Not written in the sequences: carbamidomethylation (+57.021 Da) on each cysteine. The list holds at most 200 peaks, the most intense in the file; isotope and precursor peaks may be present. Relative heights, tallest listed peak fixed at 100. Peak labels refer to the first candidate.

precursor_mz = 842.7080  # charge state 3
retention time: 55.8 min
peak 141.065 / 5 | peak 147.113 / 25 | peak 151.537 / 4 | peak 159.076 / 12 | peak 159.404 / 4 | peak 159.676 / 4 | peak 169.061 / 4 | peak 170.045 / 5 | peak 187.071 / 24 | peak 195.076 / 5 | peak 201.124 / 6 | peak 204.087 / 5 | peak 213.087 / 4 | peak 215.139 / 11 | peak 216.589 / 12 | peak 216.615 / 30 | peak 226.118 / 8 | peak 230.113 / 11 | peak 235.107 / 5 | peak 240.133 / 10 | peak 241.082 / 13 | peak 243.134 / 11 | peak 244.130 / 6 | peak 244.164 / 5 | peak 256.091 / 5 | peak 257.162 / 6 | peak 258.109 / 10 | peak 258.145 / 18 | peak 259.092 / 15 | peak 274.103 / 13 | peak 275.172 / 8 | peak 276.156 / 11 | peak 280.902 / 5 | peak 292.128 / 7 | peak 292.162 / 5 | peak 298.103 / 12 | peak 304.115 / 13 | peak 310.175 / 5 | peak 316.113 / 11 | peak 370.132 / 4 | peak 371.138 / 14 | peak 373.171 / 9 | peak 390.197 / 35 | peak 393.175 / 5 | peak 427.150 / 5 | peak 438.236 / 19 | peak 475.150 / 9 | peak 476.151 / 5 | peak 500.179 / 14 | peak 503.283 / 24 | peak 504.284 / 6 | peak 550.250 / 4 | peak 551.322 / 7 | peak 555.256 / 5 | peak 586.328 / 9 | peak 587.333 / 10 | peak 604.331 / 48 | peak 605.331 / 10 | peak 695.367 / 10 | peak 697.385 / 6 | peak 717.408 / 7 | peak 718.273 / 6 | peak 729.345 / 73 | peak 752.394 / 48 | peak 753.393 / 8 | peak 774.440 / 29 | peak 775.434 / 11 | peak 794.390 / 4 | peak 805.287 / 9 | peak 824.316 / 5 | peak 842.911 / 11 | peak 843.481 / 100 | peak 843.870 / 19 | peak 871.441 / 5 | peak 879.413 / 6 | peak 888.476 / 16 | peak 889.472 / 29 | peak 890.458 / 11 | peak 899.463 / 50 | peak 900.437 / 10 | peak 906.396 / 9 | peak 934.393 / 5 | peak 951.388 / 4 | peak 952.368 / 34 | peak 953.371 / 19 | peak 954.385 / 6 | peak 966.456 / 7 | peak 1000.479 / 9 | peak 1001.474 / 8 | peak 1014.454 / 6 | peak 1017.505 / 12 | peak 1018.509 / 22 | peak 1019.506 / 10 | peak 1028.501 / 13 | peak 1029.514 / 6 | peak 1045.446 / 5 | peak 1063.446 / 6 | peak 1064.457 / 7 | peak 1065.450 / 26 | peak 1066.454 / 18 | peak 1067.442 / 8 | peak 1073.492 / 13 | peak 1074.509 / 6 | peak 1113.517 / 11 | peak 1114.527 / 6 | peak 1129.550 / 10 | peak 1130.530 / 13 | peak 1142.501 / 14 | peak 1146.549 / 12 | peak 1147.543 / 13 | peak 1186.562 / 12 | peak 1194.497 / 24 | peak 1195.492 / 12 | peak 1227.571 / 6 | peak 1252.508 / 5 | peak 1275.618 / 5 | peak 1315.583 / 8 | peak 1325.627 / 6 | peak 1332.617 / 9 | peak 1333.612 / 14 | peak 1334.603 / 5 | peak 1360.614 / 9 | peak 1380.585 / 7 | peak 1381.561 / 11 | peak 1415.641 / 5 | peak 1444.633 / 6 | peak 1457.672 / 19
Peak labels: 147.113 is y1 +K, 276.156 is y2 +E, 390.197 is y3 +N, 503.283 is y4 +L, 604.331 is y5 +T, 717.408 is y6 +L, 774.440 is y7 +G, 888.476 is y8 +N, 1017.505 is y9 +E, 1146.549 is y10 +E, 1275.618 is y11 +E, 1332.617 is y12 +G, 244.130 is b2 +KD, 718.273 is b6, 805.287 is b7 +S, 952.368 is b8 +F, 1065.450 is b9 +L, 1194.497 is b10 +E, 1380.585 is b12 +GE, 258.145 is y2-H2O, 373.171 is y3-NH3, 586.328 is y5-H2O, 871.441 is y8-NH3, 1000.479 is y9-NH3, 1129.550 is y10-NH3, 1315.583 is y12-NH3, 1444.633 is y13-NH3, 226.118 is b2-H2O, 298.103 is int. EGE-H2O, 316.113 is int. EGE, 475.150 is int. DPM[Oxidation]D, 476.151 is int. DPM[Oxidation]D isotope, 504.284 is y4 isotope, 605.331 is y5 isotope, 953.371 is b8 isotope, 1001.474 is y9-NH3 isotope, 1066.454 is b9 isotope, 1147.543 is y10 isotope, 1195.492 is b10 isotope, 1333.612 is y12 isotope
Top hit: KDPM[Oxidation]DDSFLEGEEENGLTLNEK - secure
Chemical formula: C105H164N26O44S
Calculated monoisotopic mass: 2525.1115 Da
Error: -3.7 ppm
Intensity explained: 35%
Cleavages seen: 17 of 21
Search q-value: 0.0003

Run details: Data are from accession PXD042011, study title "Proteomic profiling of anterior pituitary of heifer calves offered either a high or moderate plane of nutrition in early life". The biological source of the sample is Bos taurus. Sample details: material: anterior pituitary; time: 21 weeks of age. enzyme=trypsin. Fragmentation: HCD; instrument: Q Exactive HF.